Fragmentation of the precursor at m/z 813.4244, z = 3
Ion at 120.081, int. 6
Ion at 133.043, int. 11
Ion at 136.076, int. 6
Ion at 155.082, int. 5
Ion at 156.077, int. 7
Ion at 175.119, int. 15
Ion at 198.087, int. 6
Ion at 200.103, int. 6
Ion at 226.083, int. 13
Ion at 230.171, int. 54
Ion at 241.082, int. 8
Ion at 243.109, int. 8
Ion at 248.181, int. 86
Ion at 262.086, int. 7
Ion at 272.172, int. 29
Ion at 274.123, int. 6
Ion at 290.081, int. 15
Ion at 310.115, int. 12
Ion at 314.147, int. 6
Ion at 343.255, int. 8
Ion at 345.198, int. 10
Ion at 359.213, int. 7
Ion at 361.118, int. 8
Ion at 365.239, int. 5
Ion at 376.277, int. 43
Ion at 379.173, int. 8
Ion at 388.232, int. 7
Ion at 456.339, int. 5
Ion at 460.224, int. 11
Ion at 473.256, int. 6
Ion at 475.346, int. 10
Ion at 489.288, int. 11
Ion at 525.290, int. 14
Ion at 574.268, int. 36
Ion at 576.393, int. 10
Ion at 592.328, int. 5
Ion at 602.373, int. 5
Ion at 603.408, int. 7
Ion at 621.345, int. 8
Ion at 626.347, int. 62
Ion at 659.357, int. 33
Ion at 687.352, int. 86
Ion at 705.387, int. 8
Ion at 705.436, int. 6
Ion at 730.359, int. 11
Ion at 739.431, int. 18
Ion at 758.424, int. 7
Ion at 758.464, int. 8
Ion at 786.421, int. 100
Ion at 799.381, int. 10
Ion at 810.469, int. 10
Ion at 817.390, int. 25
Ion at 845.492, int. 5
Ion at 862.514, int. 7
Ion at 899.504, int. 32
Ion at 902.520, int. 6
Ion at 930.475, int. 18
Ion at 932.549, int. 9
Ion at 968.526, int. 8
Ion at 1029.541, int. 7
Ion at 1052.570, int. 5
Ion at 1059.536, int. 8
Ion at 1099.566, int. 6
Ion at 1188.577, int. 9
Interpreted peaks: y1 (376.277); y2 (475.346); y3 (576.393); y4 (705.436); b1 (359.213); b2 (473.256); b4 (730.359); b5 (817.390); b6 (930.475); b7 (1029.541); y6-CH4SO (845.492); y7-CH4SO (902.520); b5-H2O (799.381); whole tag (230.171)
Call: (tmt)-ENQESLVSLNEGGM(ox)ETVK(tmt) (near certain, 99%)
Molecular formula: C96[13C]8H174N24[15N]2O38S; Calculated monoisotopic mass: 2437.2412 Da; Source protein: Nestin (Nes, Q6P5H2); Protein's organism: Mus musculus; Observed mass: 2437.251 Da; Residues the ladder does not order: Q3-E4, S8-M14

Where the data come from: The sample originates from Mus musculus. Conditions of this sample: material: spinal cord, Triton X-100 insoluble fraction; extract: 0.5% Triton X-100 insoluble fraction. The digesting enzyme was trypsin. Measurements were performed with Orbitrap Fusion Lumos as the instrument.